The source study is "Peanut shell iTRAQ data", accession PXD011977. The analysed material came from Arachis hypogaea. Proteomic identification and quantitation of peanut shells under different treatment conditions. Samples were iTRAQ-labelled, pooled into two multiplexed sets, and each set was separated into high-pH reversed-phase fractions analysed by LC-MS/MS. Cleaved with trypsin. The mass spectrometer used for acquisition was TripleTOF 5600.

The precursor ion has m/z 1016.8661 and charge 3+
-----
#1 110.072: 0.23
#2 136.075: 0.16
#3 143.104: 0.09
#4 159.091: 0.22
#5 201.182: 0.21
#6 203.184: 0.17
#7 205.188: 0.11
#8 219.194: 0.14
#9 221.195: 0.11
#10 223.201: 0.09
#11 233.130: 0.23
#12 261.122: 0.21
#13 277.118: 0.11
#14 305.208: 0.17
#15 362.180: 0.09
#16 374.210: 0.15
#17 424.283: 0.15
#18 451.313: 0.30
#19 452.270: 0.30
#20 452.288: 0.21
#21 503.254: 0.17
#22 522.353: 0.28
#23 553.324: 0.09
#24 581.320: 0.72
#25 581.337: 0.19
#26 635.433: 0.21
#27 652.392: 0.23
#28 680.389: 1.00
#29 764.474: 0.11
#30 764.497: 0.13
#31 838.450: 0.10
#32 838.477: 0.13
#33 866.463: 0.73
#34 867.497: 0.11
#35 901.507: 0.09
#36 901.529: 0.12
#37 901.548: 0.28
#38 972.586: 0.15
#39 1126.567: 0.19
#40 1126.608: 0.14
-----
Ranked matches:
1. (itraq8)-FEVWPYLETYTEDVAHELAK(itraq8) (confidence 99%)
Mods: an iTRAQ 8-plex tag on the N-terminus and an iTRAQ 8-plex tag on K20; Elemental formula: C129[13C]14H210N30[15N]2O41; Explained intensity: 65%; Cleavages seen: 11 of 19
Peak annotations:
451.313,y1
522.353,y2
635.433,y3
764.474,y4
901.548,y5
972.586,y6
452.288,b1
581.320,b2
680.389,b3
866.463,b4
1126.567,b6
424.283,a1
553.324,a2
652.392,a3
261.122,PY internal
110.072,immonium H
136.075,immonium Y
159.091,immonium W
305.208,whole tag